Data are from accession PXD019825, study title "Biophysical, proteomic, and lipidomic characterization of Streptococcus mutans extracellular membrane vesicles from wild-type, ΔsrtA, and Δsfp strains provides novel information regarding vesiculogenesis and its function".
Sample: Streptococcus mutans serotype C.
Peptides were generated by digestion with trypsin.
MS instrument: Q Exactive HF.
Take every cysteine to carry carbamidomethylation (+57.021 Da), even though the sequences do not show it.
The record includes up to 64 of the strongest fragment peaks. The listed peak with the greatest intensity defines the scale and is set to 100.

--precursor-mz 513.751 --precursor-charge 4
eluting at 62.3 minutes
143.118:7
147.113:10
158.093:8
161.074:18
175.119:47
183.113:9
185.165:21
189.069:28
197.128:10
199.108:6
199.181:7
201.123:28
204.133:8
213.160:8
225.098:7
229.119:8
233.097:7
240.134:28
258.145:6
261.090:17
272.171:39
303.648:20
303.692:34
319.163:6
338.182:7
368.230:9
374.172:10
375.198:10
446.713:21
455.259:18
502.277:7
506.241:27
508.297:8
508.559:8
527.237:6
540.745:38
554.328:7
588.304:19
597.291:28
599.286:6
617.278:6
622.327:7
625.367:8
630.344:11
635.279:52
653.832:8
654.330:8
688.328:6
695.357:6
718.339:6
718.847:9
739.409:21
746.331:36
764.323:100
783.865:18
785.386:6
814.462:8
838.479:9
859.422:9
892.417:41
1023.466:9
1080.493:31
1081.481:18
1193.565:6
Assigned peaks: y6 at 764.323 | y5 at 635.279 | y1 at 175.119 | y7 at 892.417 | y9^2 at 540.745 | b6 at 746.331 | y9 at 1080.493 | int(GM) at 189.069 | int(EK-18) at 240.134 | a2 at 201.123 | y10^2 at 597.291 | y4 at 506.241 | y7^2 at 446.713 | int(GM-28) at 161.074 | y13^2 at 783.865 | int(ME) at 261.090 | y3 at 375.198 | int(MEL) at 374.172 | y12^2 M+1 at 718.847 | b7 at 859.422 | y8 at 1023.466 | b2 at 229.119 | y11^2 M+1 at 654.330 | y11^2 at 653.832 | y1-17 at 158.093 | int(ME-28) at 233.097 | b5-18 at 599.286 | y5-18 at 617.278 | y12^2 at 718.339 | int(EK) at 258.145 | y10 at 1193.565
Putative peptide: LDEKMELLGMKEEMAER (0.99)
Modifications: none
Formula: C85H146N22O30S3
Theoretical neutral mass: 2050.9737 Da
Explained intensity: 64%
Cleavages seen: 13 of 16
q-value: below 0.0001
From protein: Fe-S cluster assembly ATPase SufC (sufC, A0AAX1K0V3)
Precursor neutral mass: 2050.975 Da
Order not fixed by the main ion series: L1-D2, E3-K4, A15-E16